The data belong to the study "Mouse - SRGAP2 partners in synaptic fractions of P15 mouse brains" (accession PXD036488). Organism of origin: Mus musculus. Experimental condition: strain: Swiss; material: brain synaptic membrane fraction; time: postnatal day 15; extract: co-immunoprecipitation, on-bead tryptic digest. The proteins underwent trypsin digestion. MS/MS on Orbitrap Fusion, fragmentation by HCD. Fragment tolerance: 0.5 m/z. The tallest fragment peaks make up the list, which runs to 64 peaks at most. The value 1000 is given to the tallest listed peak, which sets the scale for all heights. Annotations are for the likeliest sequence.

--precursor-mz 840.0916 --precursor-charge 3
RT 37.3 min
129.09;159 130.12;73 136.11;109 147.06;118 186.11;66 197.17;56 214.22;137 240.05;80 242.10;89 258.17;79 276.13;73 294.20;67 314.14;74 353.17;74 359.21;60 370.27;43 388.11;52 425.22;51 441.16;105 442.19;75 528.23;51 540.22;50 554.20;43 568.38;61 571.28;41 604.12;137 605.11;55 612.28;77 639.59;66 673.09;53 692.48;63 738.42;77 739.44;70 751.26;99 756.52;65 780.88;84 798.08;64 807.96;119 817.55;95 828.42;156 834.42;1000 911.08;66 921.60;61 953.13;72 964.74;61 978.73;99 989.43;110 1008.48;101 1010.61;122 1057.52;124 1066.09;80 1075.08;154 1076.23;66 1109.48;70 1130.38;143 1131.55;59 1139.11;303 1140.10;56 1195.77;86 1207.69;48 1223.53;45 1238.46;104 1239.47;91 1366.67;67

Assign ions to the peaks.
  147.06 y1 +K
  388.11 y3 +IQ
  817.55 y7
  989.43 y9 +GD
  1223.53 y11 +YA
  953.13 y18^2+
  1010.61 y19^2+ +D
  1075.08 y20^2+ +E
  1139.11 y21^2+ +Q
  1195.77 y22^2+ +L
  242.10 b2 +QL
  129.09 y1-H2O
  258.17 y2-NH3
  353.17 b3-NH3
  214.22 a2
  1008.48 b19^2+ or b9-NH3
  1130.38 y21-H2O^2+ or y21-NH3^2+
  834.42 p-H2O^3+
  136.11 imm. Y

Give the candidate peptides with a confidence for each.
QLQEDAARLQAAYAGDKADDIQK
ID confidence: very high, 99%